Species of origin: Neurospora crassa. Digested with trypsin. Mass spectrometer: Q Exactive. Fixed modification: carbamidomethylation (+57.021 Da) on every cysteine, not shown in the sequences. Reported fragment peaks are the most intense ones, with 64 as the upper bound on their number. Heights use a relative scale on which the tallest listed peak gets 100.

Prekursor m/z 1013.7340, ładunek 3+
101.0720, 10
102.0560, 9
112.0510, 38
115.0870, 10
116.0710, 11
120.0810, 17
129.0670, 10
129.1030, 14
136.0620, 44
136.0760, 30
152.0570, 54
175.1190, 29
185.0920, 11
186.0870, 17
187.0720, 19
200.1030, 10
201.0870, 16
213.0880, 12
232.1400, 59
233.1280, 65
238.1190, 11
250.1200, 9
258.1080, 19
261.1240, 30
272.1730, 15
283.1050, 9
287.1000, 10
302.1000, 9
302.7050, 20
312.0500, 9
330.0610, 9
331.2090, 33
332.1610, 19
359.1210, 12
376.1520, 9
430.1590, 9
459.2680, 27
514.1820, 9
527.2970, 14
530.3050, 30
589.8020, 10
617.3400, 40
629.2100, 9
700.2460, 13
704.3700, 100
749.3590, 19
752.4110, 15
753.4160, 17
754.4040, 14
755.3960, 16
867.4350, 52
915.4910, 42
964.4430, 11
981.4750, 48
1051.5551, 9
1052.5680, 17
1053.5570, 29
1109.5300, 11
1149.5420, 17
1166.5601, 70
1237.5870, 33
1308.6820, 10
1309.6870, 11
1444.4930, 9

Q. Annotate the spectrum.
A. 175.1190 is y1 +R; 232.1400 is y2 +G; 331.2090 is y3 +V; 459.2680 is y4 +Q; 530.3050 is y5 +A; 617.3400 is y6 +S; 704.3700 is y7 +S; 867.4350 is y8 +Y; 981.4750 is y9 +N; 1109.5300 is y10 +Q; 1166.5601 is y11 +G; 1237.5870 is y12 +A; 749.3590 is y14^2+ +PY; 201.0870 is b2 +AE; 258.1080 is b3 +G; 964.4430 is y9-NH3; 1444.4930 is b15-H3PO4; 129.0670 is int(AG); 185.0920 is int(DP-CO); 186.0870 is int(GQ); 187.0720 is int(EG); 200.1030 is int(AQ); 213.0880 is int(DP); 233.1280 is int(PY-CO); 261.1240 is int(PY); 302.1000 is int(GED); 332.1610 is int(PYA); 359.1210 is int(GGED); 376.1520 is int(DPY); 101.0720 is imm. Q; 102.0560 is imm. E; 136.0760 is imm. Y

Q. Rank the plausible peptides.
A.
#1 AEGEADS[+79.9663]EEDAGGEDPYAGQNYSSAQVGR, probability 98%